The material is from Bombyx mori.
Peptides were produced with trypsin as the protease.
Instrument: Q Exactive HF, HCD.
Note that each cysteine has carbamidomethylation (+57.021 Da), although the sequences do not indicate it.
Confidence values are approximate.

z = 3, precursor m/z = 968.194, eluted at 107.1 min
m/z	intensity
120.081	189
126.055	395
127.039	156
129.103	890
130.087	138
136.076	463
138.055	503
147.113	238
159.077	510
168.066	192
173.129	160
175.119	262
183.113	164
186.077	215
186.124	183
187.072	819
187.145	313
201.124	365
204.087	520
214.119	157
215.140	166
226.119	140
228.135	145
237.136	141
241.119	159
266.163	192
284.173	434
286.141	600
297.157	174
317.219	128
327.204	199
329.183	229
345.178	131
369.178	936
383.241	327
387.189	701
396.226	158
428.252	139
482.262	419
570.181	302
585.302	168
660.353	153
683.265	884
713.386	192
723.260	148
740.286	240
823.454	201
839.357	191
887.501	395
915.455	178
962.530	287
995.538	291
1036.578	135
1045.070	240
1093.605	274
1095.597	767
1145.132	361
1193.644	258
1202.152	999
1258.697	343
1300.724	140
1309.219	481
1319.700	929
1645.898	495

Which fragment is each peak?
129.103: y(1)-H2O
130.087: y(1)-NH3
147.113: y(1)
159.077: a(2)
173.129: int. VT-CO
183.113: int. VT-H2O
186.124: int. NV-CO
187.072: b(2)
187.145: int. TI-CO
201.124: int. VT
214.119: int. NV
215.140: int. TI
228.135: int. IN
237.136: int. VH
266.163: y(2)-H2O
284.173: y(2)
286.141: b(3)
327.204: int. INV
329.183: int. TIN
345.178: int. TDK
369.178: b(4)-H2O
383.241: y(3)
387.189: b(4)
396.226: int. GPIQ
428.252: int. VTIN
482.262: b(5)-H2O
585.302: y(5)
660.353: y(12) 2+
713.386: b(7)
823.454: y(15) 2+
887.501: y(16) 2+
995.538: y(18) 2+
1036.578: y(9)
1045.070: y(19) 2+
1093.605: y(10)
1095.597: y(20) 2+
1145.132: y(21) 2+
1193.644: y(22)-NH3 2+
1202.152: y(22) 2+
1258.697: y(23) 2+
1309.219: y(24) 2+
1319.700: y(12)
1645.898: y(15)

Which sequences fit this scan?
1. DAVTINVTVTDKPTKPEGPIQISDVHK (0.99)